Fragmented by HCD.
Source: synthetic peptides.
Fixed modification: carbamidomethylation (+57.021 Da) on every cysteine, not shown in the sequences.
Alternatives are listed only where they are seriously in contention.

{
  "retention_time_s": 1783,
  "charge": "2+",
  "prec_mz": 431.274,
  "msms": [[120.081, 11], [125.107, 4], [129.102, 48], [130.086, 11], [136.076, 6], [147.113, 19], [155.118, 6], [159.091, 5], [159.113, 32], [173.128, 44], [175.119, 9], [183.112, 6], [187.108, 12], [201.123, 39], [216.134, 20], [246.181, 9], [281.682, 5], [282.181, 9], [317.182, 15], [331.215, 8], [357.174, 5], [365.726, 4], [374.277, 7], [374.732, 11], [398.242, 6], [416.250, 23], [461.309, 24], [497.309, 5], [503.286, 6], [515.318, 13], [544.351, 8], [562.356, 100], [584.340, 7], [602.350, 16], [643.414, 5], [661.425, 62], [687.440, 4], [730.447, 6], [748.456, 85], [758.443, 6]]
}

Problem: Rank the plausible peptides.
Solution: LSVTSKVK
Est. probability: 99%
Also possible: none close

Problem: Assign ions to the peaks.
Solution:
m/z 129.102: y1-H2O
m/z 130.086: y1-NH3
m/z 147.113: y1
m/z 159.113: SV-CO internal
m/z 173.128: a2
m/z 183.112: b2-H2O
m/z 187.108: SV internal
m/z 201.123: b2
m/z 216.134: SK internal
m/z 246.181: y2
m/z 281.682: y5^2
m/z 282.181: b3-H2O
m/z 317.182: TSK internal
m/z 331.215: y6^2
m/z 365.726: y7-H2O^2
m/z 374.277: y3
m/z 374.732: y7^2
m/z 416.250: VTSK internal
m/z 461.309: y4
m/z 562.356: y5
m/z 643.414: y6-H2O
m/z 661.425: y6
m/z 730.447: y7-H2O
m/z 748.456: y7

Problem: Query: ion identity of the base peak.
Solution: m/z 562.356: y5, the last 5 residues (TSKVK), charge 1+.